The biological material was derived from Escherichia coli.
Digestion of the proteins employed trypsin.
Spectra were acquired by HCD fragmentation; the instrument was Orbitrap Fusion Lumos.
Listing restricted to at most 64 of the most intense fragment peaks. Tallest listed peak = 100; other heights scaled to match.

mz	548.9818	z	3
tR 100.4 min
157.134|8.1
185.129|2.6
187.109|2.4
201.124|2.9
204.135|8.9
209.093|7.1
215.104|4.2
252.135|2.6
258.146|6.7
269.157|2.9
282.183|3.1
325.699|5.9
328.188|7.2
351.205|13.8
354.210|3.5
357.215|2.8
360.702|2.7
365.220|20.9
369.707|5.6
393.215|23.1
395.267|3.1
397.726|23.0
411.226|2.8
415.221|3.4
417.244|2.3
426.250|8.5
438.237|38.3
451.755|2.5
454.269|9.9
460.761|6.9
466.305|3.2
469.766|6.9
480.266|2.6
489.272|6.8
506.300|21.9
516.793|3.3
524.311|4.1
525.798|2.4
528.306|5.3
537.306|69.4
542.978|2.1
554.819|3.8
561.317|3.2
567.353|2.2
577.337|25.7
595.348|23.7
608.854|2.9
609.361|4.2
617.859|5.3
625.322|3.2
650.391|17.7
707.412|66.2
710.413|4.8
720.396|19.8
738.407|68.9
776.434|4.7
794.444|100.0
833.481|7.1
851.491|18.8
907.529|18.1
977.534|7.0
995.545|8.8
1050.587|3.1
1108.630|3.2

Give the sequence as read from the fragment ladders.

Converting the precursor at m/z 548.9818 (3+) to neutral mass gives 1643.924 Da.

y ions: C-terminus first, starting mass water plus a proton (19.018):
y2 204.135: +185.117 = perhaps G + K (order unknown)
y3 351.205: +147.070 = F
y4 438.237: +87.032 = S
y5 537.306: +99.069 = V
y6 650.391: +113.085 = L/I
y7 707.412: +57.021 = G
y8 794.444: +87.032 = S
y9 907.529: +113.085 = L/I
y10 1050.587: +143.058 = E(+14.02)
From: last y ion; to: whole peptide (MH+); difference: 594.34 = a gap, not read here

b series from the N-terminal end, starting value H+ (1.007):
b? 411.226: +410.219 = a gap, not read here
b? 524.311: +113.085 = L/I
b? 595.348: +71.037 = A
b? 738.407: +143.059 = E(+14.02)
b? 851.491: +113.084 = L/I
b? 995.545: +144.054 = perhaps G + S (order unknown)
b? 1108.630: +113.085 = L/I

Result: {410.219}LAE(+14.02)LSGLVSF{185.117}, incomplete where a mass is shown. Read L as L or I.

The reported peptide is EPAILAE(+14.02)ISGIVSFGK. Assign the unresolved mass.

- EPAI: calculated 410.217, observed 410.219
- GK: calculated 185.116, observed 185.117
Whole peptide: calculated 1643.913 Da, measured 1643.924.

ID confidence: 0.90
Fragment annotation:
- internal AI-CO, 157.134
- internal AI, 185.129
- y2-NH3, 187.109
- internal IS, 201.124
- y2, 204.135
- b2-H2O, 209.093
- internal AE(+14.02), 215.104
- internal ISG, 258.146
- y5++, 269.157
- internal PAI, 282.183
- y6++, 325.699
- internal LAE(+14.02), 328.188
- y3, 351.205
- y7++, 354.210
- internal SGIV, 357.215
- b4-H2O, 393.215
- internal PAIL, 395.267
- y8++, 397.726
- b4, 411.226
- internal AE(+14.02)IS, 415.221
- y4, 438.237
- y9++, 454.269
- internal PAILA, 466.305
- b5-H2O, 506.300
- y10-H2O++, 516.793
- b5, 524.311
- y10++, 525.798
- y5, 537.306
- precursor-H2O+++, 542.978
- y11++, 561.317
- a6, 567.353
- b6-H2O, 577.337
- b6, 595.348
- y12-H2O++, 608.854
- internal PAILAE(+14.02), 609.361
- y12++, 617.859
- y6, 650.391
- y7, 707.412
- a7, 710.413
- b7-H2O, 720.396
- b7, 738.407
- y8-H2O, 776.434
- y8, 794.444
- b8-H2O, 833.481
- b8, 851.491
- y9, 907.529
- b10-H2O, 977.534
- b10, 995.545
- y10, 1050.587
- b11, 1108.630